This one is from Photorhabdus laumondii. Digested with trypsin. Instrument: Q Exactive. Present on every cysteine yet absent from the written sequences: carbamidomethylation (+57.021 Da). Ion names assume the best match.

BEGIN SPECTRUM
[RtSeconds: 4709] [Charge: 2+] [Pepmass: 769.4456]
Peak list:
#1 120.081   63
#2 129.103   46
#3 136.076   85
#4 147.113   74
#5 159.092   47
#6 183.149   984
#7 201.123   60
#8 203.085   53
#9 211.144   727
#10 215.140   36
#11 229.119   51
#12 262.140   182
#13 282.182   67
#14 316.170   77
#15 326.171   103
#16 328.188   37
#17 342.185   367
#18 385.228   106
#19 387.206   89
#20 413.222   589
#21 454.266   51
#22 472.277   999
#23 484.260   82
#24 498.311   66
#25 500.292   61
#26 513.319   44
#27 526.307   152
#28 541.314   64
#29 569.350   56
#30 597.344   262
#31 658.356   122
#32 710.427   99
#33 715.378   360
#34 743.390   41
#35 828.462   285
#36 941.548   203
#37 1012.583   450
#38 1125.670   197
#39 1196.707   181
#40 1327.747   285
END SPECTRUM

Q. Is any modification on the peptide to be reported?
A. No, nothing to report.

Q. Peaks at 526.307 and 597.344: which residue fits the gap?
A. The spacing of 71.037 matches alanine (A), whose residue mass is 71.037.

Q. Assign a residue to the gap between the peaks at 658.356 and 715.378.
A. With a residue mass of 57.021, glycine (G) matches the gap of 57.022.

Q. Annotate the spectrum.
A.
- 472.277: y4
- 183.149: a2
- 211.144: b2
- 413.222: b4
- 1012.583: y9
- 342.185: b3
- 715.378: y6
- 828.462: y7
- 1327.747: y12
- 597.344: b6
- 941.548: y8
- 1125.670: y10
- 262.140: y2
- 1196.707: y11
- 526.307: b5
- 658.356: y5
- 385.228: a4
- 326.171: int PID
- 710.427: b7
- 387.206: int MAIA
- 316.170: int IMA
- 147.113: y1
- 498.311: a5
- 201.123: int ID-CO
- 569.350: a6
- 203.085: int MA
- 454.266: y4-H2O
- 229.119: int ID
- 159.092: immonium W
- 129.103: y1-H2O

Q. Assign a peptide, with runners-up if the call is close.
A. PIMAIAILGWPIDK (confidence 99%)

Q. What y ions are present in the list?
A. y1, y2, y4, y5, y6, y7, y8, y9, y10, y11 and y12.